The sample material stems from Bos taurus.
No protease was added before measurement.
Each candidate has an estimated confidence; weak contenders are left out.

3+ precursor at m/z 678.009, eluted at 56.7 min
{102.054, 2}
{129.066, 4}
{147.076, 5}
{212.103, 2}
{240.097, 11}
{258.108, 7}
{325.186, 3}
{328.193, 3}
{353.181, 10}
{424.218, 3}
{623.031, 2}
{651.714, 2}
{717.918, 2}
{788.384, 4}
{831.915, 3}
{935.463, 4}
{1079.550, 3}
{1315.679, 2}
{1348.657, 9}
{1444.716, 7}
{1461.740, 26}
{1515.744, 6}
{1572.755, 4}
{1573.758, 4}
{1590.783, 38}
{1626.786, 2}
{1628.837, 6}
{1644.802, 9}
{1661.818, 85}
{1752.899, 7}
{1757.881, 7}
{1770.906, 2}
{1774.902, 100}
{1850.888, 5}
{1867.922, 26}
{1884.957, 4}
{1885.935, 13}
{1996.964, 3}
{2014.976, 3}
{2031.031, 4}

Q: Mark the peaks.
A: 102.054 (a1), 129.066 (y1-18), 147.076 (y1), 240.097 (b2-18), 258.108 (b2), 353.181 (b3-18), 424.218 (b4-18), 788.384 (y6), 935.463 (y7), 1079.550 (b9-18), 1348.657 (y10), 1444.716 (y11-17), 1461.740 (y11), 1573.758 (y12-17), 1590.783 (y12), 1644.802 (y13-17), 1661.818 (y13), 1752.899 (b14-18), 1757.881 (y14-17), 1770.906 (b14), 1774.902 (y14), 1867.922 (b15-18), 1884.957 (y15-18), 1885.935 (b15)

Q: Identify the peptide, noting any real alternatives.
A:
- EQLAELRQEFLRQEDQ [confident, 99%]